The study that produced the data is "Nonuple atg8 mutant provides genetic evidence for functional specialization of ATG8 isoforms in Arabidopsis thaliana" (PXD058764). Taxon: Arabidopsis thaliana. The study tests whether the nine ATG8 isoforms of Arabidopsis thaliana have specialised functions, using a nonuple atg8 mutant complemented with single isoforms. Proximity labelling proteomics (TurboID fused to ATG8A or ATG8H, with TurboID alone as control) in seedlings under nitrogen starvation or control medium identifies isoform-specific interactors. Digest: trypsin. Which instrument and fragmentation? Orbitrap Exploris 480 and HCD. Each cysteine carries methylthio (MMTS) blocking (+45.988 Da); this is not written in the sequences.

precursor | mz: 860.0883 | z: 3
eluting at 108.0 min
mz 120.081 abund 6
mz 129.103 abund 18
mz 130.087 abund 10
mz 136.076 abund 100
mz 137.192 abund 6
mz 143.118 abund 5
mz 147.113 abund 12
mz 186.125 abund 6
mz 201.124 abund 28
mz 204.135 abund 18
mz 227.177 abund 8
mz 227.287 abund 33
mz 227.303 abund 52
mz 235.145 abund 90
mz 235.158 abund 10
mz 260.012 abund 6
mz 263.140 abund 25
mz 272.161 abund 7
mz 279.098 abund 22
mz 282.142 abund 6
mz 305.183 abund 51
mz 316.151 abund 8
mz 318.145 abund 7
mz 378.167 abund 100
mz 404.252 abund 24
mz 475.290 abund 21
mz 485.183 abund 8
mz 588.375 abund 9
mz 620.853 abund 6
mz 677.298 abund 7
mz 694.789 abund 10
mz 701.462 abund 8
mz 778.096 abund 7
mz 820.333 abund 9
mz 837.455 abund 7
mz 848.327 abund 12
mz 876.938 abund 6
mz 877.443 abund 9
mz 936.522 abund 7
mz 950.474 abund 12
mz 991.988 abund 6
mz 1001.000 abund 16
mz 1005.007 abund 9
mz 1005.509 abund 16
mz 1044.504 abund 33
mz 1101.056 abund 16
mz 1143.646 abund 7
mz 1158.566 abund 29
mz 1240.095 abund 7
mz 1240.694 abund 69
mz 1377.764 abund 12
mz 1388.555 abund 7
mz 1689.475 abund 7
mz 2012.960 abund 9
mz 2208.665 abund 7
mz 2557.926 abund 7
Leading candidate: VYDISTFMDEHPGGDNVLLAVTGK
Estimated confidence: high, 99%
Chemical formula: C114H176N28O38S | Monoisotopic mass: 2577.2421 Da | Matched intensity: 76% | Backbone bonds with an ion: 17 of 23 | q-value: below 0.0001 | Order taken from the database: M8-E10, G13-V17
Assignments: y1 = 147.113 | y2 = 204.135 | y3 = 305.183 | y4 = 404.252 | y5 = 475.290 | y6 = 588.375 | y7 = 701.462 | y12 = 1143.646 | y13 = 1240.694 | y13(2+) = 620.853 | y14 = 1377.764 | y17(2+) = 876.938 | y18(2+) = 950.474 | y19(2+) = 1001.000 | y20(2+) = 1044.504 | y21(2+) = 1101.056 | y22(2+) = 1158.566 | y23(2+) = 1240.095 | b2 = 263.140 | b3 = 378.167 | y1-H2O = 129.103 | y1-NH3 = 130.087 | y2-H2O = 186.125 | y19-H2O(2+) = 991.988 | a2 = 235.145 | int IS = 201.124 | int LL = 227.177 | int AVT = 272.161 | int YD = 279.098 | int DIS = 316.151 | F immonium = 120.081 | Y immonium = 136.076 | y17(2+) M+1 = 877.443